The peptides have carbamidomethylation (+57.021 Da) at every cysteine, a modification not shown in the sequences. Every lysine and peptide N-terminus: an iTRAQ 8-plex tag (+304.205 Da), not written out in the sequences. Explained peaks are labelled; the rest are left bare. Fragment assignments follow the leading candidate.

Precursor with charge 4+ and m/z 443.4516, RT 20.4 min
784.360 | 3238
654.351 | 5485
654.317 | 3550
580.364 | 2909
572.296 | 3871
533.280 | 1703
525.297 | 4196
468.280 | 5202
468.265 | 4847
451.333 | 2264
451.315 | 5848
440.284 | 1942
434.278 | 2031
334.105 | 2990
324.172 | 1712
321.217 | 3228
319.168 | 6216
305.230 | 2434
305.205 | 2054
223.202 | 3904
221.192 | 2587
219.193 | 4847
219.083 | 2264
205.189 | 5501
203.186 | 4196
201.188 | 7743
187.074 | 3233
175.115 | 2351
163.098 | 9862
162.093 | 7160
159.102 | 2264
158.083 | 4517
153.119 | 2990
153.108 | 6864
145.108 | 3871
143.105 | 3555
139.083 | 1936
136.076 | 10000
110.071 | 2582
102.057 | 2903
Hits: no peptide assigned
Observed mass: 1769.777 Da

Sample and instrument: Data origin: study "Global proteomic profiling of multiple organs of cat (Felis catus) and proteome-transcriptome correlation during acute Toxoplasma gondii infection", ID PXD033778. Organism(s): Felis catus. Recorded for this sample: time: 7 days post-infection. Proteins were cut into peptides with trypsin. MS instrument: TripleTOF 5600.